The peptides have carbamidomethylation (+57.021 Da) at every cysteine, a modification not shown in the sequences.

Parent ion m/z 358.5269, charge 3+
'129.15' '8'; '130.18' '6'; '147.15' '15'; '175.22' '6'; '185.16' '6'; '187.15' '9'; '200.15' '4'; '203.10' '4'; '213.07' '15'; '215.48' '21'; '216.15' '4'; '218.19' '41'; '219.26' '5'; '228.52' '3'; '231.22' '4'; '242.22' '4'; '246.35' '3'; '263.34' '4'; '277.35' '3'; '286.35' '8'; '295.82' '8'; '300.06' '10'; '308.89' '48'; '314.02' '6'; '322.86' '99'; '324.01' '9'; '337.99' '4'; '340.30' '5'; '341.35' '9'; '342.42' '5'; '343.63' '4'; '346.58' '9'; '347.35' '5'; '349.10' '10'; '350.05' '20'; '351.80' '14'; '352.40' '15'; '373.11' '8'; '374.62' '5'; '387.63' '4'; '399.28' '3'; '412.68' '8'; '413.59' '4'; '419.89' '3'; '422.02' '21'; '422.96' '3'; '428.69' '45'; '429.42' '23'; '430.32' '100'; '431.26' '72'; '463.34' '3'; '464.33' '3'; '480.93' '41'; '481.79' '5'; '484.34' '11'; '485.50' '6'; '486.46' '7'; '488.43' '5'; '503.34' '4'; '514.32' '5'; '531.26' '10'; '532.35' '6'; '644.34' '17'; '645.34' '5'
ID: LKELCPDAK - 99%
Modifications: only the fixed ones
Chemical formula: C46H80N12O15S
Precursor error: +0.2 ppm
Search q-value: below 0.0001
Neutral mass: 1072.559 Da
Residues the ladder does not order: P6-D7
Marked peaks: 430.32 [y4], 322.86 [b5++], 428.69 [b7++], 218.19 [y2], 480.93 [y8++], 644.34 [b5], 147.15 [y1], 352.40 [y6++], 484.34 [b4], 129.15 [y1-H2O], 645.34 [b5 M+1], 242.22 [b2], 200.15 [y2-H2O]

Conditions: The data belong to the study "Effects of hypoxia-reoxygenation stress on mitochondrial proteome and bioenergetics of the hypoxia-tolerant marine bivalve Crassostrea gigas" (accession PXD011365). The sample originates from Magallana gigas. Sample details: material: gill mitochondria; extract: phosphoprotein-enriched mitochondrial proteins. The sample was digested using trypsin. MS2 resolution: low (0.5 m/z tolerance).